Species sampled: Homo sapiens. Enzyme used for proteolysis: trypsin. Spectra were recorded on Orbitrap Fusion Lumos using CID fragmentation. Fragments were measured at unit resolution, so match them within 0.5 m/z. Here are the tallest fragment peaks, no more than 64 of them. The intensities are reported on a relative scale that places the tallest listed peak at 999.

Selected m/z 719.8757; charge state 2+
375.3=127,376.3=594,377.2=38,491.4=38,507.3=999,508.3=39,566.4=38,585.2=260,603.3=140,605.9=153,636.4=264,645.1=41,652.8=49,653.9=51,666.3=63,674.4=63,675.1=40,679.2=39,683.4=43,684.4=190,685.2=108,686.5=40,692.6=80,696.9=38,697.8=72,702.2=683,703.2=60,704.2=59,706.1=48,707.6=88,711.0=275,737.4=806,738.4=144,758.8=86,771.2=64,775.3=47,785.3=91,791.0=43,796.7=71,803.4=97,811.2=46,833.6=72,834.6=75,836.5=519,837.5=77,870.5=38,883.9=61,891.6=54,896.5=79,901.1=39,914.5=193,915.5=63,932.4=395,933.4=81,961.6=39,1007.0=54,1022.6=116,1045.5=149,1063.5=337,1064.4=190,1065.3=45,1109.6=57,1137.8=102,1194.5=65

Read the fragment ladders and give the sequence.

The 2+ precursor ion, m/z 719.8757, has neutral mass 1437.737 Da.

y series, C-terminal end first, starting from the mass of water plus a proton (19.018):
y1 376.3: +357.3 = K(+229.16)
y2 507.3: +131.0 = M
y3 636.4: +129.1 = E
y4 737.4: +101.0 = T
y5 836.5: +99.1 = V
y6 1022.6: +186.1 = W
y7 1109.6: +87.0 = S
Remainder from the last y ion to MH+: 329.1 = an unread stretch

Start at 1.007 (a proton) and follow the b series from the N-terminus:
b(n) 603.3: +602.3 = an unread stretch
b(n) 702.2: +98.9 = V
b(n) 803.4: +101.2 = T
b(n) 932.4: +129.0 = E
b(n) 1063.5: +131.1 = M
From the last b ion up to MH+ less water: 357.2 = K(+229.16)

Result: {329.1}SWVTEMK(tmt), incomplete where a mass is shown.

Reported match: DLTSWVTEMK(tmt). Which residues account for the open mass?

329.1: DLT, 329.159 by calculation
The peptide's calculated mass is 1437.738 Da.

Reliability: 0.99
Peaks accounted for:
- 507.3: y2
- 737.4: y4
- 702.2: b6
- 376.3: y1
- 836.5: y5
- 932.4: b8
- 1063.5: b9
- 711.0: precursor-H2O(2+)
- 636.4: y3
- 585.2: b5-H2O
- 914.5: b8-H2O
- 684.4: b6-H2O
- 1064.4: b9+i
- 605.9: y8(2+)
- 1045.5: b9-H2O
- 738.4: y4+i
- 603.3: b5
- 1022.6: y6
- 685.2: b6-H2O+i
- 803.4: b7
- 785.3: b7-H2O
- 933.4: b8+i
- 837.5: y5+i
- 915.5: b8-H2O+i
- 703.2: b6+i
- 1109.6: y7
- 508.3: y2+i
- 377.2: y1+i